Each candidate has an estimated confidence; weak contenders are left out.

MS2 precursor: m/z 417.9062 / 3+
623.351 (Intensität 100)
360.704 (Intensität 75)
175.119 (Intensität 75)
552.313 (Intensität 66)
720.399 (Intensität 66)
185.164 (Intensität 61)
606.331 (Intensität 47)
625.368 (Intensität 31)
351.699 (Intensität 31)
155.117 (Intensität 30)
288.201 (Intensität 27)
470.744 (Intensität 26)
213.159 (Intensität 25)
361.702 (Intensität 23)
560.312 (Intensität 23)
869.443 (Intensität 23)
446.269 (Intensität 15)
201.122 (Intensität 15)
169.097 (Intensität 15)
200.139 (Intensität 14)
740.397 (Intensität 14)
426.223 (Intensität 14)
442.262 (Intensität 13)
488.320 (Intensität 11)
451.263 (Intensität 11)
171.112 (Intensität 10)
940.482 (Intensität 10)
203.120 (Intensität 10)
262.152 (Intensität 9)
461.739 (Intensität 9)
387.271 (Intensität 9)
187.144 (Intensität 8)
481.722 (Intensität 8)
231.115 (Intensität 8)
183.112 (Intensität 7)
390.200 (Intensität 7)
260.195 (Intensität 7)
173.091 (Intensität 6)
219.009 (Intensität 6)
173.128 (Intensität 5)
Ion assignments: 175.12: y1; 185.16: a2; 213.16: b2; 361.70: y6-18^2; 387.27: y3; 426.22: y7-18^2; 451.26: int. HTIV; 461.74: y8-18^2; 470.74: y8^2; 488.32: y4; 625.37: y5; 740.40: y6; 869.44: y7; 940.48: y8
Peptide matches:
* VLVAEDHTIVR, 99%
Formula: C55H94N16O17; Calculated monoisotopic mass: 1250.6983 Da; Mass error: -1.2 ppm; Bonds covered: 8 of 10; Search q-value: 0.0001; Protein match: Probable two-component response regulator (PA0601, Q9I5T7); Location: 5-15; Protein's organism: Pseudomonas aeruginosa; Precursor neutral mass: 1250.697 Da; Order not fixed by the main ion series: V1-L2, I9-V10

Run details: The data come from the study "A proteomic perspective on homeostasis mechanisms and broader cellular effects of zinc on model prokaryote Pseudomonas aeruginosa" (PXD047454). The sample is from Pseudomonas aeruginosa PAO1. Cell pellets lysed in HEPES/SDS, benzonase, DTT/iodoacetamide, magnetic bead (SP3-like) clean-up, trypsin digestion; C18 nanoLC 240-min gradient on Q Exactive, DDA top10 and DIA 24 m/z windows. The sample: material: cells; medium: M9 minimal medium; time: 16 h (mid-log phase). The enzyme used for digestion was trypsin. Mass spectrometer: Q Exactive.